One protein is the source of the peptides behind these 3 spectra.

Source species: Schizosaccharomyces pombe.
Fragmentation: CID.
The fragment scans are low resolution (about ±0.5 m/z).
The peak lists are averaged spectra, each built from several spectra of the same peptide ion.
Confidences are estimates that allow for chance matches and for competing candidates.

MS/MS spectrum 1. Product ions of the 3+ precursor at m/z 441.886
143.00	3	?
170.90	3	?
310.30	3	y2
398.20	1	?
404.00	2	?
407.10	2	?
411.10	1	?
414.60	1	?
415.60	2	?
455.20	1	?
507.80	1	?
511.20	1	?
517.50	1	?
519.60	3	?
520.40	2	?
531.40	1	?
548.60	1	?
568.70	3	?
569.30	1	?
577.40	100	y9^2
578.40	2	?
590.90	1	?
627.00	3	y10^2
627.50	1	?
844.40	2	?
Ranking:
1. AVDELNDKEYK (confident)

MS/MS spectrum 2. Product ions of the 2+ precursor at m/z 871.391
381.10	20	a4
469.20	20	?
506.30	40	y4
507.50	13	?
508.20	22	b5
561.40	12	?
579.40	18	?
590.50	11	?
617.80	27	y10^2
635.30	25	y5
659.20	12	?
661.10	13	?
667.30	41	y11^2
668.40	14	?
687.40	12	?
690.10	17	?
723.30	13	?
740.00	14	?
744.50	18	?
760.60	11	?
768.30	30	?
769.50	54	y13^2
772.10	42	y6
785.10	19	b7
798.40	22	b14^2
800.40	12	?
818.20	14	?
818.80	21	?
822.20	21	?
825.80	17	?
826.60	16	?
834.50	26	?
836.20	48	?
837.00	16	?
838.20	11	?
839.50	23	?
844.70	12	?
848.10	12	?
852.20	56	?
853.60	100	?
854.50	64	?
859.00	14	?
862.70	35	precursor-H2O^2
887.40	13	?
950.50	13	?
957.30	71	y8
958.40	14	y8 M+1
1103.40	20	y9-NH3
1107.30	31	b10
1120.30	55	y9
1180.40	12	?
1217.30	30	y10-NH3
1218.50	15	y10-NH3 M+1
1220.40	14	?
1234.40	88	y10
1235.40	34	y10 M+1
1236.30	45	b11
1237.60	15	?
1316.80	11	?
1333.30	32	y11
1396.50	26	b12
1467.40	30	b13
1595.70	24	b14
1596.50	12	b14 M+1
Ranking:
1. GFGFVNYANHEC(cam)AQK (confident)

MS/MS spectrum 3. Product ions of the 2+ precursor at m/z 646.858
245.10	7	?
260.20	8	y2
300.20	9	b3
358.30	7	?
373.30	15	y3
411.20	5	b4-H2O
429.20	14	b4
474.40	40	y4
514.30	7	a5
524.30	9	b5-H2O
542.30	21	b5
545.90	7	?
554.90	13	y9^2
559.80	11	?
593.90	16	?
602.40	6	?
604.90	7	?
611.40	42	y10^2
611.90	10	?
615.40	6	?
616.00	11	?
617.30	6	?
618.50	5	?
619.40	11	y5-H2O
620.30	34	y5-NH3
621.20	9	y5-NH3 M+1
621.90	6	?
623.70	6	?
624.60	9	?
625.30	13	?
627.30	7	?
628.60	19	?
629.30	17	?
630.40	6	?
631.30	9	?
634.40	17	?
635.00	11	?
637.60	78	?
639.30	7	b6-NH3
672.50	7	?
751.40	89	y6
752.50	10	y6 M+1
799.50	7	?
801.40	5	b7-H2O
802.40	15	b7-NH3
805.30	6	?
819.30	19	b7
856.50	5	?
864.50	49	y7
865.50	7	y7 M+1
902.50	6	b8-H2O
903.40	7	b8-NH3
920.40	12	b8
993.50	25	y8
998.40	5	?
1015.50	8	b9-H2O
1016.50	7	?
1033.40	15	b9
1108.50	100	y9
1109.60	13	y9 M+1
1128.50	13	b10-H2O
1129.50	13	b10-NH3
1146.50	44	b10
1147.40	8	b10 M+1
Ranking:
1. ALDELNYTLIK (confident)

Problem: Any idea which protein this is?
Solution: Polyadenylate-binding protein, cytoplasmic and nuclear (pab1, P31209).

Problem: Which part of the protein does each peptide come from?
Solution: ALDELNYTLIK (137-147), GFGFVNYANHECAQK (302-316), AVDELNDKEYK (317-327).

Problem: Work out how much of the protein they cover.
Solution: Out of 653 residues, 37; that is 6%.